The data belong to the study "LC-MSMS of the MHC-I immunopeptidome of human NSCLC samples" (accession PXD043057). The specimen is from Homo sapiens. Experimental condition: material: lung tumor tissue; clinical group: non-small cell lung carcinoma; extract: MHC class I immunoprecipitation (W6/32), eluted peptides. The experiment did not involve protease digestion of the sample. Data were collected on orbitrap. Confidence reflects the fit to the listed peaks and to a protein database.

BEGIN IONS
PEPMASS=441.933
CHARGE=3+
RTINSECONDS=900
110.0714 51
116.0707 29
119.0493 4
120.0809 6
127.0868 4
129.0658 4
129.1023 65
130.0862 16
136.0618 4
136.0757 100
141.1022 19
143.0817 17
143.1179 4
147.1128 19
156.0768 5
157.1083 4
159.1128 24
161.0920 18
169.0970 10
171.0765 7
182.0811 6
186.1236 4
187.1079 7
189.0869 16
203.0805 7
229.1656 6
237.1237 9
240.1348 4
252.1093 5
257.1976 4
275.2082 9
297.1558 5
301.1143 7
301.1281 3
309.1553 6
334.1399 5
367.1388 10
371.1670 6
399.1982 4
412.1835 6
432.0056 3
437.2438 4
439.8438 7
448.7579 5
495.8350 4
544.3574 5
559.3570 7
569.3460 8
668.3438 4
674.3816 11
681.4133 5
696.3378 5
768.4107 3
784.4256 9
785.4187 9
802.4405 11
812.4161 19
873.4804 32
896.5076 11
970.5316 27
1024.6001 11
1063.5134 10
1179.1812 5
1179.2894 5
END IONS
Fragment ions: {"imm H": 110.0714, "y1-H2O": 129.1023, "y1-NH3": 130.0862, "y1": 147.1128, "a2": 159.1128, "b2-H2O": 169.0970, "b2": 187.1079, "y7++": 448.7579, "y4": 544.3574, "y9++": 569.3460, "y5": 681.4133, "y7": 896.5076, "y8": 1024.6001}
First choice: SVLKSQHLRQK
Reliability: near certain, 99%
Modifications: none
Formula: C57H102N20O16
Theoretical neutral mass: 1322.7783 Da
Explained intensity: 31%
Source protein: Golgi-associated kinase 1B (GASK1B, Q6UWH4)
Protein positions: 458-468
Organism: Homo sapiens
Precursor neutral mass: 1322.777 Da
Order not shown by the fragments: S1-V2, S5-Q6, L8-Q10